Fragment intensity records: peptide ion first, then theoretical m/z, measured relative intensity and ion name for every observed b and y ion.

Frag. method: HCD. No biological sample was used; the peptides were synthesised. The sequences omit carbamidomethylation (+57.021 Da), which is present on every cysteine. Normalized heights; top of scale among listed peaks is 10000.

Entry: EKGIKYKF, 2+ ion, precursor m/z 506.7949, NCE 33
'166.086': 7158 = y1+
'258.145': 1136 = b2+
'294.181': 4546 = y2+
'315.166': 909 = b3+
'424.255': 2159 = b7++
'428.250': 909 = b4+
'442.274': 3977 = y7++
'457.245': 3181 = y3+
'556.345': 795 = b5+
'585.340': 4431 = y4+
'698.424': 1136 = y5+
'719.409': 909 = b6+
'755.445': 10000 = y6+
'847.504': 2046 = b7+

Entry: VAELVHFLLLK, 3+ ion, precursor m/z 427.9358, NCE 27
'147.113': 5298 = y1+
'171.113': 4800 = b2+
'260.197': 3501 = y2+
'373.281': 1801 = y3+
'385.750': 6899 = y6++
'413.239': 1000 = b4+
'435.284': 3401 = y7++
'486.365': 2500 = y4+
'491.826': 3601 = y8++
'556.347': 5098 = y9++
'591.866': 10000 = y10++
'633.433': 5000 = y5+
'770.492': 8599 = y6+
'869.561': 2900 = y7+
'982.645': 1801 = y8+

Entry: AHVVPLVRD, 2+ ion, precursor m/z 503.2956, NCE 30
'209.103': 10000 = b2+
'308.172': 6699 = b3+
'407.240': 1600 = b4+
'436.777': 200 = b8++
'467.777': 2500 = y8++
'502.298': 100 = y4+
'599.351': 7500 = y5+
'698.420': 5898 = y6+
'797.488': 8101 = y7+

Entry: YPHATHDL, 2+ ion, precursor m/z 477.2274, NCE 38
'132.102': 2200 = y1+
'247.129': 3899 = y2+
'261.123': 2800 = b2+
'347.169': 10000 = y6++
'384.188': 8101 = y3+
'395.696': 3000 = y7++
'398.182': 1400 = b3+
'411.680': 700 = b7++
'469.219': 500 = b4+
'485.235': 4399 = y4+
'556.273': 5898 = y5+
'570.267': 600 = b5+
'693.331': 5098 = y6+
'707.326': 200 = b6+
'790.384': 1000 = y7+
'822.353': 100 = b7+

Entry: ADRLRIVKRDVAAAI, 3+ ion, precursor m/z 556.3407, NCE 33
'132.102': 10000 = y1+
'203.139': 6193 = y2+
'306.682': 5717 = b5++
'343.172': 953 = b3+
'444.282': 1429 = y5+
'554.857': 1905 = b9++
'606.383': 953 = y11++
'612.370': 3810 = b10++
'662.925': 1905 = y12++
'697.423': 2381 = b12++
'715.410': 1429 = y7+
'725.442': 2381 = b6+
'732.942': 4286 = b13++
'768.460': 7144 = b14++
'942.573': 953 = y9+
'1055.657': 953 = y10+

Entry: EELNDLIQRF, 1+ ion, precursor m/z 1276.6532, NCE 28
'450.246': 800 = y3+
'601.246': 900 = b5+
'676.414': 10000 = y5+
'714.330': 1000 = b6+
'791.441': 400 = y6+
'827.415': 700 = b7+
'1018.568': 3000 = y8+
'1111.574': 2100 = b9+
'1147.611': 1500 = y9+

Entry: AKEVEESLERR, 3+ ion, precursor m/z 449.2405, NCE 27
'166.114': 200 = y2++
'175.119': 200 = y1+
'200.139': 600 = b2+
'329.182': 300 = b3+
'330.693': 400 = y5++
'331.220': 200 = y2+
'395.214': 400 = y6++
'459.736': 600 = y7++
'509.270': 2000 = y8++
'573.791': 10000 = y9++
'637.839': 600 = y10++

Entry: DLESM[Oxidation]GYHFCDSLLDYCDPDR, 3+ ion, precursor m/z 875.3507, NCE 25
'175.119': 1300 = y1+
'229.118': 3201 = b2+
'358.161': 700 = b3+
'387.199': 3601 = y3+
'413.163': 600 = y6++
'502.226': 800 = y4+
'527.219': 700 = y8++
'662.256': 3899 = y5+
'686.253': 800 = b11++
'729.769': 3999 = b12++
'786.311': 2800 = b13++
'825.320': 4800 = y6+
'900.366': 1801 = b15++
'940.346': 10000 = y7+
'1016.912': 1899 = y16++
'1053.431': 6201 = y8+
'1090.430': 1500 = y17++
'1133.946': 5400 = y18++
'1198.467': 5200 = y19++
'1458.530': 700 = b12+
'1571.614': 2000 = b13+

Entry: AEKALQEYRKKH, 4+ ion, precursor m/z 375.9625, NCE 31
'156.077': 10000 = y1+
'201.087': 600 = b2+
'284.172': 300 = y2+
'329.182': 700 = b3+
'366.219': 1400 = y5++
'400.219': 1100 = b4+
'412.267': 200 = y3+
'430.741': 1500 = y6++
'434.254': 900 = y10+++
'477.269': 500 = y11+++
'494.770': 1700 = y7++
'513.303': 300 = b5+
'551.312': 1400 = y8++
'586.830': 4099 = y9++
'650.878': 200 = y10++
'731.431': 400 = y5+
'860.474': 500 = y6+
'988.532': 200 = y7+

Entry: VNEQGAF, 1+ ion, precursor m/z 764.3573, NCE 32
'166.086': 4199 = y1+
'214.119': 10000 = b2+
'237.123': 1600 = y2+
'294.145': 900 = y3+
'343.161': 9600 = b3+
'422.203': 2400 = y4+
'471.220': 3501 = b4+
'528.241': 1400 = b5+
'599.278': 1600 = b6+

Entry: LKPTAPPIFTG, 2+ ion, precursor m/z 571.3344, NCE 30
'177.087': 10000 = y2+
'242.186': 4099 = b2+
'304.692': 800 = b6++
'324.155': 2500 = y3+
'353.218': 2800 = b7++
'409.760': 1000 = b8++
'483.295': 1000 = b9++
'511.324': 1700 = b5+
'533.818': 800 = b10++
'608.377': 600 = b6+
'631.345': 6699 = y6+
'702.382': 400 = y7+
'705.429': 1000 = b7+
'818.513': 7402 = b8+
'900.483': 2600 = y9+
'965.582': 4299 = b9+

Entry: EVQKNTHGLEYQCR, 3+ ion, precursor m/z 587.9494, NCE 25
'229.118': 3000 = b2+
'335.150': 1000 = y2+
'419.214': 3000 = b7++
'447.725': 3000 = b8++
'463.208': 2000 = y3+
'504.267': 2000 = b9++
'531.743': 2000 = y8++
'568.788': 3000 = b10++
'626.271': 6001 = y4+
'639.288': 3999 = y10++
'703.336': 6001 = y11++
'755.314': 6001 = y5+
'767.365': 10000 = y12++
'868.398': 3000 = y6+
'925.420': 8999 = y7+

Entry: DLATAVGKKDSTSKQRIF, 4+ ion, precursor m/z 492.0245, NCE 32
'166.086': 800 = y1+
'229.118': 2600 = b2+
'300.155': 300 = b3+
'346.216': 300 = y5++
'389.732': 400 = y6++
'435.271': 300 = y3+
'440.256': 100 = y7++
'465.597': 400 = y12+++
'468.256': 100 = b14+++
'483.772': 1700 = y8++
'498.619': 1600 = y13+++
'522.298': 2900 = y14+++
'555.981': 4800 = y15+++
'563.330': 1400 = y4+
'579.660': 10000 = y16+++
'605.333': 1100 = y10++
'617.355': 300 = y17+++
'669.380': 500 = y11++
'691.425': 400 = y5+
'697.891': 4299 = y12++
'747.425': 2200 = y13++
'778.457': 600 = y6+
'782.944': 2700 = y14++
'833.468': 400 = y15++
'879.505': 200 = y7+
'966.537': 300 = y8+
'1081.564': 400 = y9+
'1209.659': 200 = y10+